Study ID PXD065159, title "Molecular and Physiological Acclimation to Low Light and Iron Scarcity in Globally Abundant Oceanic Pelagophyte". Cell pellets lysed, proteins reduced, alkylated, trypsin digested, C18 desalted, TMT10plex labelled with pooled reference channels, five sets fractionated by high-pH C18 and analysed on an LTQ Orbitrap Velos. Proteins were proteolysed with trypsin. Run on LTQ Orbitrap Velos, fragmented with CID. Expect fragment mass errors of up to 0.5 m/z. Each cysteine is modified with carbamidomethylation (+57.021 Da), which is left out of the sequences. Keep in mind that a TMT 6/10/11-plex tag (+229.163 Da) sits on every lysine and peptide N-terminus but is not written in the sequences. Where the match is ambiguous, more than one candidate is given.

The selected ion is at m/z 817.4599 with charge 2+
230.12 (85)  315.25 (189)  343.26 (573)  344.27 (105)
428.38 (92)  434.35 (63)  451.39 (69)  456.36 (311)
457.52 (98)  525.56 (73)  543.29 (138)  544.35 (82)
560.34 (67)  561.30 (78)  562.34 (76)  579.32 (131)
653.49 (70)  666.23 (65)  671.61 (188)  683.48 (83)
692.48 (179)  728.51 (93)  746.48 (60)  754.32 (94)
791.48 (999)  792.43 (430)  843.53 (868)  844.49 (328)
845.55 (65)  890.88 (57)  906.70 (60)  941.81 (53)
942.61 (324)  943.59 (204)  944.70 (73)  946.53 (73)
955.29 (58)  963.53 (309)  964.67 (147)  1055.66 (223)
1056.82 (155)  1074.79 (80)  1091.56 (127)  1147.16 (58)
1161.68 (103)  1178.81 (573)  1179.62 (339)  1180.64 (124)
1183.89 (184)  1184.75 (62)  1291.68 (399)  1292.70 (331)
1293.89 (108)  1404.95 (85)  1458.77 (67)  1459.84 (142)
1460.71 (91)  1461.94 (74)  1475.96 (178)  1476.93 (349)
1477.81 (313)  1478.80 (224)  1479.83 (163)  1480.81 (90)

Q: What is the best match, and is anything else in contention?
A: LISQGDVIQFER
P(correct): 0.99

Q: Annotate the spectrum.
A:
a1	315.25
b1	343.26
a2	428.38
y3-17	434.35
y3	451.39
b2	456.36
b2 isotope	457.52
b3-18	525.56
b3	543.29
y4-18	561.30
y4	579.32
b4-18	653.49
b4	671.61
y5	692.48
b5	728.51
y6	791.48
y6 isotope	792.43
b6	843.53
b6 isotope	844.49
y7	906.70
b7	942.61
b7 isotope	943.59
y8-17	946.53
y8	963.53
y8 isotope	964.67
b8	1055.66
b8 isotope	1056.82
y9	1091.56
y10-17	1161.68
y10	1178.81
y10 isotope	1179.62
y11	1291.68
y11 isotope	1292.70
b11	1459.84
b11 isotope	1460.71